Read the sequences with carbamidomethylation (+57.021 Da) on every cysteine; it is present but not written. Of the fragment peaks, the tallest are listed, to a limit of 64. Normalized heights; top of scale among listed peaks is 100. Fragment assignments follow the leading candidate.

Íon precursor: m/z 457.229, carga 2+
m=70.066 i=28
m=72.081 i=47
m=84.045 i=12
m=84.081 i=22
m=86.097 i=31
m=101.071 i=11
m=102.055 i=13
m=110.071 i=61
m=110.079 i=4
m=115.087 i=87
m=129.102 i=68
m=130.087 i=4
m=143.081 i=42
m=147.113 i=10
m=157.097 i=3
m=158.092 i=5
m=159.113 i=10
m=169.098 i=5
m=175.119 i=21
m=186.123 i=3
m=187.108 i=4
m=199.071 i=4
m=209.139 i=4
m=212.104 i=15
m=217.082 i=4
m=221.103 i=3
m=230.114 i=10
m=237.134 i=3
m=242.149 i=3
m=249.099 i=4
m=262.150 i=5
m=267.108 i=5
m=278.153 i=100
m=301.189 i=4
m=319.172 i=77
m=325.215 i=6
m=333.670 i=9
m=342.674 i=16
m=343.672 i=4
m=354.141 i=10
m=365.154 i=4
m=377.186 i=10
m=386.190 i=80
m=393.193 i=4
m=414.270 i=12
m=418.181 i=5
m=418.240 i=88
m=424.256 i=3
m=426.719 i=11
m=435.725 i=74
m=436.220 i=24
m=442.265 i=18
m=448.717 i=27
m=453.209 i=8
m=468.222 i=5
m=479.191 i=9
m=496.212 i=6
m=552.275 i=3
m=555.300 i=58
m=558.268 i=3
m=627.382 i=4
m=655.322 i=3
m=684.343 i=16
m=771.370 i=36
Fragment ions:
175.119: y1 +R
262.150: y2 +S
319.172: y3 +G
418.240: y4 +V
555.300: y5 +H
278.153: y5(2+)
684.343: y6 +E
342.674: y6(2+)
771.370: y7 +S
386.190: y7(2+)
143.081: b1 +(carb)-V
230.114: b2 +S
496.212: b4 +EH
158.092: y1-NH3
333.670: y6-H2O(2+)
377.186: y7-H2O(2+)
212.104: b2-H2O
115.087: a1
468.222: a4
448.717: precursor-NH3(2+)
129.102: internal VG-CO
157.097: internal VG
199.071: internal SE-H2O
209.139: internal HV-CO
217.082: internal SE
237.134: internal HV
249.099: internal EH-H2O
267.108: internal EH
354.141: internal SEH
453.209: internal SEHV
72.081: immonium V
84.045: immonium E-H2O
102.055: immonium E
110.071: immonium H
Shortlist:
- (carb)-VSEHVGSR, probability 99%
Modified residues: carbamylation on the N-terminus
Monoisotopic mass: 912.4413 Da
Residues the ladder does not order: none

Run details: This sample is of Homo sapiens origin. Digest: trypsin. Fragmentation: HCD.